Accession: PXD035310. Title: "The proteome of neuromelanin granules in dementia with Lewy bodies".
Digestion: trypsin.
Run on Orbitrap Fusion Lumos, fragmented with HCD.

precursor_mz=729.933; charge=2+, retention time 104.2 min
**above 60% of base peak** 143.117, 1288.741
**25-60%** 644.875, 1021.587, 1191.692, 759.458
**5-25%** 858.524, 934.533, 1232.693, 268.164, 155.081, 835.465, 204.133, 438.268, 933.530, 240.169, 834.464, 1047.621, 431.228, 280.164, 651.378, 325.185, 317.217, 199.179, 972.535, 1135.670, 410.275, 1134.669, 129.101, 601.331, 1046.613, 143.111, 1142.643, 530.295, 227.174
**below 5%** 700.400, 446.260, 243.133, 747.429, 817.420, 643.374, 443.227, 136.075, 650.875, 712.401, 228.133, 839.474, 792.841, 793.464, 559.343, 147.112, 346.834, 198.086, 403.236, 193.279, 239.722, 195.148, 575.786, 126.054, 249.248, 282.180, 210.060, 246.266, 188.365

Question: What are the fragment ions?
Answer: y1 147.11; y2 204.13; y3 317.22; y4 446.26; y5 559.34; y7 759.46; y8 858.52; y9 1021.59; y10 1134.67; y11 1191.69; y12 1288.74; y12++ 644.88; b2 268.16; b3 325.19; b4 438.27; b5 601.33; b6 700.40; b10 1142.64; y1-H2O 129.10; a1 143.12; a2 240.17; a4 410.28; int. PG 155.08; int. LE 243.13; int. PGIY 431.23; int. PGIYV 530.30; int. PGIYVL 643.37; immonium Y 136.08; y10 iso1 1135.67

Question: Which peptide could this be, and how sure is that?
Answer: [+57.0215]-IPGIYVLSLEIGK
Match probability: 85%
Alternative assignments: none in contention

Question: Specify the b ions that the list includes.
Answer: b2, b3, b4, b5, b6 and b10.

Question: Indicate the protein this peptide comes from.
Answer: Palmitoyl-protein thioesterase 1 (PPT1, P50897), residues 62 to 74.